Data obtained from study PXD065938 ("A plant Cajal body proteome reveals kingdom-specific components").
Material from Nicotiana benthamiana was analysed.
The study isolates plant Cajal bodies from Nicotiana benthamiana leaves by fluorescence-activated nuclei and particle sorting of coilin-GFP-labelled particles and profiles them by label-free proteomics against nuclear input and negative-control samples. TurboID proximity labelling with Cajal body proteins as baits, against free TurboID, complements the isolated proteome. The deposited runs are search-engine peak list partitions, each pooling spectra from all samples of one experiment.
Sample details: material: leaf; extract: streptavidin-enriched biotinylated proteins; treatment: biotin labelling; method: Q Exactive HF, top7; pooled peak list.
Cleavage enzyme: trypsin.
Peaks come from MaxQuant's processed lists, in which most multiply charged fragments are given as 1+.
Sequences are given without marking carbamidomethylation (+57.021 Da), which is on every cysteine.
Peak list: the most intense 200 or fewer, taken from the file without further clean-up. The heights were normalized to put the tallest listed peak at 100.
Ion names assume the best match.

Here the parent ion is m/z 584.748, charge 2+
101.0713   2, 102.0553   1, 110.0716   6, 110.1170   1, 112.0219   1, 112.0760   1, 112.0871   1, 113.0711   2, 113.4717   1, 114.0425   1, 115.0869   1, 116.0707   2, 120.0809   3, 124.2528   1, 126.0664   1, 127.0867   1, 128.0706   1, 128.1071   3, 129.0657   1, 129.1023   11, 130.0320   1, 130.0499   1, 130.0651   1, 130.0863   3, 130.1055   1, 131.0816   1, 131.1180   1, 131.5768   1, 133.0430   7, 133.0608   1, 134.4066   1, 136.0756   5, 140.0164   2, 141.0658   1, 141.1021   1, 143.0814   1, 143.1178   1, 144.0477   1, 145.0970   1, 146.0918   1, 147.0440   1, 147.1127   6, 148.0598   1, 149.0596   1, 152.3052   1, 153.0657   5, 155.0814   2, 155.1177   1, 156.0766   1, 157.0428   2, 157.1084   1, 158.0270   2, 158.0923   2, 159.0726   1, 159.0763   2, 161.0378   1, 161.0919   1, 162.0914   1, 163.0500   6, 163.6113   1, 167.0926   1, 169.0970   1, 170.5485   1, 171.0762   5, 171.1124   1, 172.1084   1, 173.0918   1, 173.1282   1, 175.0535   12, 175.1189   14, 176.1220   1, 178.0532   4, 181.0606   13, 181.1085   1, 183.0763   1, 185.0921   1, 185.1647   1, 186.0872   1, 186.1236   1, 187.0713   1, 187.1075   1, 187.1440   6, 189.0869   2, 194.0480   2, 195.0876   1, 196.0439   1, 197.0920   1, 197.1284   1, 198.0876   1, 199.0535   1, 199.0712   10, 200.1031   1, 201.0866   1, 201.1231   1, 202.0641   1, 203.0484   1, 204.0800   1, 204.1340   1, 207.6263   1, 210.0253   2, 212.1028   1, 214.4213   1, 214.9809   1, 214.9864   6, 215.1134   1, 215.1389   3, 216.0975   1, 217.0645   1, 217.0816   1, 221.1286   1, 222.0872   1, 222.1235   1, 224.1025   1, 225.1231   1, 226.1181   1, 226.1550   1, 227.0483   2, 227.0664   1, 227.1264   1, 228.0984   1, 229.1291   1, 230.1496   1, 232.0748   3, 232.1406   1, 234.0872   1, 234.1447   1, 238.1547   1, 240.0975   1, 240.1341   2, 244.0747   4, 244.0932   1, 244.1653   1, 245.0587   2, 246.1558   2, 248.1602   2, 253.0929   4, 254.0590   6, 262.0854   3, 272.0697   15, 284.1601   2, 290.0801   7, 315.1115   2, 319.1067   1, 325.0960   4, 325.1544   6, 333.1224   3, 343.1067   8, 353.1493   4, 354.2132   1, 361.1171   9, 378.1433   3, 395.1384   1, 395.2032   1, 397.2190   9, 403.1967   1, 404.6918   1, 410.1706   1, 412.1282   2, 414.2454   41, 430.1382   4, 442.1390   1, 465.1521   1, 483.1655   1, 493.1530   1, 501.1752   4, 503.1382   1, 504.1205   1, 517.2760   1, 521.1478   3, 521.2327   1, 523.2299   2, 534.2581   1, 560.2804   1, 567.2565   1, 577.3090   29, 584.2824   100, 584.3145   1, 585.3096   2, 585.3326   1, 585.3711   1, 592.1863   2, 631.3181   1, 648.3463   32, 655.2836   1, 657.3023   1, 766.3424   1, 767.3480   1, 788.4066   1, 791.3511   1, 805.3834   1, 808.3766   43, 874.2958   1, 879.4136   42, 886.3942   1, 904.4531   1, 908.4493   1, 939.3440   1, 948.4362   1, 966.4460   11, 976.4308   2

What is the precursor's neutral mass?
1167.481 Da; that is (m/z − 1.00728) times 2.

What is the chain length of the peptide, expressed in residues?
Peptide length = 10 residues.

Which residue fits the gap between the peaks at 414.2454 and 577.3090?
The two peaks differ by 163.0636; this matches tyrosine (Y), residue mass 163.0633.

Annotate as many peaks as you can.
112.0871 (Imm-R-NH3), 115.0869 (AA-CO internal), 131.0816 (SA-CO internal), 133.0430 (Imm-C(cam)), 136.0756 (Imm-Y), 141.0658 (SA-H2O internal), 141.1021 (PA-CO internal), 143.0814 (AA internal), 157.1084 (y1-H2O), 158.0923 (y1-NH3), 159.0763 (SA internal), 169.0970 (PA internal), 175.0535 (a1), 175.1189 (y1), 176.1220 (y1+i), 203.0484 (b1), 204.0800 (AC-CO internal), 229.1291 (y2-NH3), 232.0748 (AC internal), 240.1341 (PAA internal), 246.1558 (y2), 262.0854 (a2), 272.0697 (b2-H2O), 290.0801 (b2), 319.1067 (SAC internal), 333.1224 (a3), 343.1067 (b3-H2O), 361.1171 (b3), 395.1384 (CAY internal), 397.2190 (y4-NH3), 403.1967 (AYPA internal), 404.6918 (y7^2), 414.2454 (y4), 493.1530 (a4), 503.1382 (b4-H2O), 521.1478 (b4), 560.2804 (y5-NH3), 577.3090 (y5), 592.1863 (b5), 631.3181 (y6-NH3), 648.3463 (y6), 791.3511 (y7-NH3), 808.3766 (y7), 879.4136 (y8), 948.4362 (y9-H2O), 966.4460 (y9)

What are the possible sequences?
[Acetyl]-CSACAYPAAR (90%)

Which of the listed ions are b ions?
b1, b2, b3, b4 and b5.

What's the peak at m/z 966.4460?
The annotation at m/z 966.4460 is y9, which stands for the last 9 residues (SACAYPAAR), charge 1+.

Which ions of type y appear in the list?
y1, y2, y4, y5, y6, y7, y8 and y9.